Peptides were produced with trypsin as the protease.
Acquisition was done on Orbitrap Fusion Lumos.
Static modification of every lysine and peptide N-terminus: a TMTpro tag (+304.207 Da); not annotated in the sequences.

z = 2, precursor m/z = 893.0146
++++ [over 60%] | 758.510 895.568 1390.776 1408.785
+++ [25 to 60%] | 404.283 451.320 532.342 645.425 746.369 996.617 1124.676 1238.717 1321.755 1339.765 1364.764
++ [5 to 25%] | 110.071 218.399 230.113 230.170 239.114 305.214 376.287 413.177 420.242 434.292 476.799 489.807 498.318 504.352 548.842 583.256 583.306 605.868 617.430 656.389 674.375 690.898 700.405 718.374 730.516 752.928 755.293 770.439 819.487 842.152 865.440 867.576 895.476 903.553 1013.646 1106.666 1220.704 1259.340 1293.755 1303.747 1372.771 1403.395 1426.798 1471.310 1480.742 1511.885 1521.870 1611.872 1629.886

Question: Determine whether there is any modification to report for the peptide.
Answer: Modifications to report: none.

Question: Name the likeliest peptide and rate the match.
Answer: VQLLHTQNTSLIN
How sure: 0.99

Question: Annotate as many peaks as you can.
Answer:
* 110.071 = imm H
* 230.113 = internal TQ
* 239.114 = internal HT
* 305.214 = whole tag
* 376.287 = a1
* 404.283 = b1
* 489.807 = b6-H2O++
* 504.352 = a2
* 532.342 = b2
* 617.430 = a3
* 645.425 = b3
* 730.516 = a4
* 758.510 = b4
* 770.439 = b11++
* 867.576 = a5
* 895.568 = b5
* 996.617 = b6
* 1106.666 = b7-H2O
* 1124.676 = b7
* 1220.704 = b8-H2O
* 1238.717 = b8
* 1321.755 = b9-H2O
* 1339.765 = b9
* 1408.785 = b10-H2O
* 1426.798 = b10
* 1521.870 = b11-H2O

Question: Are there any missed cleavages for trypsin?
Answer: No, none.

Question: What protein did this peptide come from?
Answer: Myosin-2 (Myh2, G3UW82), residues 1720 to 1732; the same sequence is also encoded elsewhere (other genes: 3).

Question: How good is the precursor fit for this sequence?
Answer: m/z (calc) = 893.0131; error = +1.7 ppm.

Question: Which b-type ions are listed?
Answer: b1, b2, b3, b4, b5, b6, b7, b8, b9, b10 and b11.